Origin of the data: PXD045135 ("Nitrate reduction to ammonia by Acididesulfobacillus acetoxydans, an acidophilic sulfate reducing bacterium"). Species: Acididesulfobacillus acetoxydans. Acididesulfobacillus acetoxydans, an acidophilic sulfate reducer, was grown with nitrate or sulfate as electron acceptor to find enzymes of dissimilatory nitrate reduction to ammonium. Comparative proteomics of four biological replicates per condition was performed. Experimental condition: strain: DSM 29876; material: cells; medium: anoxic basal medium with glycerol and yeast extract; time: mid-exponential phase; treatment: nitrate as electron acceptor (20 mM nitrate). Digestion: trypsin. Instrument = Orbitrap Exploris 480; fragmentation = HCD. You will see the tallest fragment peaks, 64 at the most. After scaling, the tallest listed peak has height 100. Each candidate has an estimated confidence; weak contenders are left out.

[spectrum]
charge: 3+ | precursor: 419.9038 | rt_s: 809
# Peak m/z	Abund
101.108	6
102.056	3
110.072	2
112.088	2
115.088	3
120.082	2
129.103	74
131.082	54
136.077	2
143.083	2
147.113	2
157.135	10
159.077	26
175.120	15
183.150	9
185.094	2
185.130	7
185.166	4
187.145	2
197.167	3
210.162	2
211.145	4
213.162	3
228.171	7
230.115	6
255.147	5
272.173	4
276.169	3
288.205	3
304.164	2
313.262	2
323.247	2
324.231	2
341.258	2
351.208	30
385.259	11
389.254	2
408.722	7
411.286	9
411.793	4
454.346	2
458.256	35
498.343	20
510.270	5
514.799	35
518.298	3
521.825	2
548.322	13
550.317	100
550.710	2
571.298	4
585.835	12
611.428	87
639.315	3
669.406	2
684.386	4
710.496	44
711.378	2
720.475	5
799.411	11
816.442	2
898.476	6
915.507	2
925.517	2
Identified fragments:
  175.120 y1
  304.164 y2
  351.208 y5^2
  816.442 y6
  408.722 y6^2
  915.507 y7
  458.256 y7^2
  514.799 y8^2
  550.317 y9^2
  585.835 y10^2
  159.077 b2
  230.115 b3
  571.298 y4-NH3
  684.386 y5-NH3
  799.411 y6-NH3
  898.476 y7-NH3
  131.082 a2
  115.088 internal AA-CO
  143.083 internal AA
  157.135 internal AL-CO
  185.130 internal AL
  185.166 internal LV-CO
  213.162 internal LV
  102.056 Imm-E
  112.088 Imm-R-NH3
Leading candidate: SAALVDIQRER (prob. 99%)
Mods: none; Chemical formula: C52H92N18O18; Intensity explained: 52%; Bonds covered: 8 of 10; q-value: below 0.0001; Source protein: ATP synthase subunit b (atpF, A0A8S0X330); Location: 105-115; Measured neutral mass: 1256.690 Da; Residues the ladder does not order: I7-R9
Further peaks fit a co-eluting peptide: KVLILPR, charge 2, m/z 419.80; its peaks: b2 228.171, y2 272.173, b3 341.258, y3 385.259, y4 498.343, y5 611.428, y6 710.496